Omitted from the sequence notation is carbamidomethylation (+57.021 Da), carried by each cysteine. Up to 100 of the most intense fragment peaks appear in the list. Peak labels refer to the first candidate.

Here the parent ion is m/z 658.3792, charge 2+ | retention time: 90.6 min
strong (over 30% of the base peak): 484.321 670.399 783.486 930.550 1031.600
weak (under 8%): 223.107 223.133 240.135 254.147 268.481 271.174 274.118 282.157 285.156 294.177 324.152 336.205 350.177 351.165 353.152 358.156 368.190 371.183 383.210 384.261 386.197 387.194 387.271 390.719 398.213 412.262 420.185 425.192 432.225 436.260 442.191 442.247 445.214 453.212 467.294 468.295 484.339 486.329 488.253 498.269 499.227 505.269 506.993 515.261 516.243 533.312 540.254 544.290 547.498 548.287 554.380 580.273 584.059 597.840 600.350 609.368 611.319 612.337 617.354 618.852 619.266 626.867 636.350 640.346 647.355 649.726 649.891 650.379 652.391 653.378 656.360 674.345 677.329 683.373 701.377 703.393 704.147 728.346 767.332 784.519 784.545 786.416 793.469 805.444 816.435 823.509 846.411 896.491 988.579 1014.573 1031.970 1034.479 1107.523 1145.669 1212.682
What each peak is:
387.271 y3
484.321 y4
670.399 y5
783.486 y6
930.550 y7
1031.600 y8
285.156 b3
386.197 b4
271.174 y2-NH3
467.294 y4-NH3
653.378 y5-NH3
1014.573 y8-NH3
368.190 b4-H2O
515.261 b5-H2O
516.243 b5-NH3
544.290 int(FLWP)
548.287 int(TFLW)
Ranked matches:
  NGITFLWPVLR | 99%
Chemical formula: C64H98N16O14
Monoisotopic mass: 1314.7448 Da
Bonds covered: 6 of 10
Source protein: Inter-alpha-trypsin inhibitor heavy chain H3 isoform X1 (LOC106565161, A0A1S3L906)
Measured neutral mass: 1314.744 Da
Residues whose order the peaks leave open: N1-I3, V9-R11

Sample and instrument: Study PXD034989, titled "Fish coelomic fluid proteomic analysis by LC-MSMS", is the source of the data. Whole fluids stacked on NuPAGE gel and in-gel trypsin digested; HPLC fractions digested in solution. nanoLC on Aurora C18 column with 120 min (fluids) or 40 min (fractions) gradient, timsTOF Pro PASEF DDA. Proteins were proteolysed with trypsin. What were the spectra measured on? timsTOF Pro.